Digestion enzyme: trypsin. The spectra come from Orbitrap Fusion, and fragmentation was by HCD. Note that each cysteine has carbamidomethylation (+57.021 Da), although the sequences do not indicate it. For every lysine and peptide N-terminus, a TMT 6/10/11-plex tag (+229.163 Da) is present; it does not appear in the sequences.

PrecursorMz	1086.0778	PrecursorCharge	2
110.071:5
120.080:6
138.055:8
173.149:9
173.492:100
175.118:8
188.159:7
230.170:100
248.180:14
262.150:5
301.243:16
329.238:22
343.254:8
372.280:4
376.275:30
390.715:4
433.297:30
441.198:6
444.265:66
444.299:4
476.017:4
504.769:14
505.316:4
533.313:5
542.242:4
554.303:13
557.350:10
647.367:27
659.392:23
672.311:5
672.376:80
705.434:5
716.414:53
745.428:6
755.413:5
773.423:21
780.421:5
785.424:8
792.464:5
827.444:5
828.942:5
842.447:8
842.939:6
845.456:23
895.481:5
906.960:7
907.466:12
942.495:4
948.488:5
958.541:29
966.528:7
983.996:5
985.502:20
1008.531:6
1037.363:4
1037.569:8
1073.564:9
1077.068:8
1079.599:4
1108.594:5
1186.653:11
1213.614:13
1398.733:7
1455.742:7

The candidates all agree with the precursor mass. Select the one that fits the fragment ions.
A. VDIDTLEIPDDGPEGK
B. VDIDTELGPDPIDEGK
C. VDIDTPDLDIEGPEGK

C, i.e. VDIDTPDLDIEGPEGK. Matched b and y fragment ions: 11 for A, 8 for B and 17 for C.

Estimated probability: 99%
Marked peaks: cleaved tag 230.17; a1 301.24; b1 329.24; y1 376.28; y2 433.30; int. PDLD 441.20; b2 444.27; b3 557.35; y4 659.39; b4 672.38; y5 716.41; a5 745.43; b5-H2O 755.41; b5 773.42; y6-H2O 827.44; y6 845.46; y7 958.54; b7 985.50; y8 1073.56; precursor-H2O 2+ 1077.07; y9 1186.65; b9 1213.61; y11 1398.73; b11 1455.74